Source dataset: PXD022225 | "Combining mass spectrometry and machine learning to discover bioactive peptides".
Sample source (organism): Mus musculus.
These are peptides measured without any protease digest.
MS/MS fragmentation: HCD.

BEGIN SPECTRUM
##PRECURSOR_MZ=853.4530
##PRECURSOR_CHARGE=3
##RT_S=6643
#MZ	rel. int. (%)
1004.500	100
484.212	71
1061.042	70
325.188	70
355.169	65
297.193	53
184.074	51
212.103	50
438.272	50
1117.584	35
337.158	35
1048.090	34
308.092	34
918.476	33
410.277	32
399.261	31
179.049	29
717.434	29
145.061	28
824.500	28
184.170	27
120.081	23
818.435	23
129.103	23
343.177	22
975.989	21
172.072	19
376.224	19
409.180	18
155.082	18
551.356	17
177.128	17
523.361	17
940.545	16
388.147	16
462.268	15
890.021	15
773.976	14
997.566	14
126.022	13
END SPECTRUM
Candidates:
- PGGLLLGDEAPNFEANTTIGRIRF [90%]
Monoisotopic mass: 2557.3289 Da; Share of listed intensity explained: 47%; Bond coverage: 8 of 23; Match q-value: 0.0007; Protein match: Peroxiredoxin-6 (Prdx6, O08709); Organism: Mus musculus; Order not fixed by the main ion series: P1-G2, E9-A10, P11-F24
Fragment annotation:
  818.44 y14²⁺
  918.48 y16²⁺ +EA
  975.99 y17²⁺ +D
  1004.50 y18²⁺ +G
  1061.04 y19²⁺ +L
  1117.58 y20²⁺ +L
  155.08 b2 +PG
  212.10 b3 +G
  325.19 b4 +L
  438.27 b5 +L
  551.36 b6 +L
  297.19 a4
  410.28 a5
  523.36 a6
  120.08 immonium F